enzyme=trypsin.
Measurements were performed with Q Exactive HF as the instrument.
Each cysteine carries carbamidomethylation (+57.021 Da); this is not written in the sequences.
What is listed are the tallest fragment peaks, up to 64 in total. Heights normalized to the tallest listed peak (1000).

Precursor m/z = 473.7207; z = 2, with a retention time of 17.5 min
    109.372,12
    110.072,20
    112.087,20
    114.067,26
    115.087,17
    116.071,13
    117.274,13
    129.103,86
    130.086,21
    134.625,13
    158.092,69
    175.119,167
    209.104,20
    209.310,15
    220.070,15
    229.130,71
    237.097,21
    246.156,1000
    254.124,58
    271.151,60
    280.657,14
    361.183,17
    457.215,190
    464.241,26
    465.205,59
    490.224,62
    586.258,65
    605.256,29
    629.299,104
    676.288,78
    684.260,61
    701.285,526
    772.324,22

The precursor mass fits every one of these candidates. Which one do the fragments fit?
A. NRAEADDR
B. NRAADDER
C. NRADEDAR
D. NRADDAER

C = NRADEDAR. The number of matched b and y ions is 5 for A, 5 for B, 11 for C and 7 for D.

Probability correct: 0.99
Fragment annotation:
112.09	imm(R-17)
158.09	y1-17
175.12	y1
229.13	y2-17
246.16	y2
254.12	b2-17
271.15	b2
361.18	y3
457.22	b4
465.21	prec-17^2
490.22	y4
586.26	b5
605.26	y5
676.29	y6
684.26	b6-17
701.29	b6
772.32	b7